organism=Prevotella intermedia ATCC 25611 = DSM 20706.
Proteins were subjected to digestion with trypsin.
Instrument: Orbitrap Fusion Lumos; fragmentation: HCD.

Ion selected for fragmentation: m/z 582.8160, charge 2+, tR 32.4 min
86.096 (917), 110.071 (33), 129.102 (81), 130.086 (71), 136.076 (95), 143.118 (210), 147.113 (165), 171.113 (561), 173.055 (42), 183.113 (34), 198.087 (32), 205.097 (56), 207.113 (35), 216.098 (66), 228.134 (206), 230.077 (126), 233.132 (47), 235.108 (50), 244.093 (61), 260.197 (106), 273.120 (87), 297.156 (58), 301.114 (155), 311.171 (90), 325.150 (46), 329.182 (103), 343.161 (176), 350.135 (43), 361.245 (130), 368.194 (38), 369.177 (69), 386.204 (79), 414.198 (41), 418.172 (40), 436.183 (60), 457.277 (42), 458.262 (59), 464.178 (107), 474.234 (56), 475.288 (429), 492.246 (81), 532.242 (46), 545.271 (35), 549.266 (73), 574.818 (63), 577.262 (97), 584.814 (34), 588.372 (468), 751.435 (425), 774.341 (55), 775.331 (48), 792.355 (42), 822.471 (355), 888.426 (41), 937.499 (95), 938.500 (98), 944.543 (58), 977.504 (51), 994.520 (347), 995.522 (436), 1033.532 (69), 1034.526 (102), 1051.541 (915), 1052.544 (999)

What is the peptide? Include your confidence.
LGGDAYINTIK (prob. 0.99)

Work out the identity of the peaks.
1052.544 y10 iso1 | 86.096 imm. L/I | 1051.541 y10 | 171.113 b2 | 588.372 y5 | 995.522 y9 iso1 | 475.288 y4 | 751.435 y6 | 822.471 y7 | 994.520 y9 | 143.118 a2 | 228.134 b3 | 343.161 b4 | 147.113 y1 | 301.114 int GGDA | 361.245 y3 | 230.077 int GGD | 260.197 y2 | 329.182 int INT | 938.500 y8 iso1 | 577.262 b6 | 136.076 imm. Y | 937.499 y8 | 311.171 int INT-H2O | 492.246 int YINT | 129.102 y1-H2O | 386.204 a5 | 549.266 a6 | 130.086 y1-NH3 | 1033.532 y10-H2O | 216.098 int NT | 244.093 int GDA | 458.262 y4-NH3 | 235.108 int AY | 325.150 b4-H2O | 350.135 int DAY | 173.055 int GD | 457.277 y4-H2O | 414.198 b5 | 207.113 int AY-CO | 198.087 int NT-H2O

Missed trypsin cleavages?
None were missed.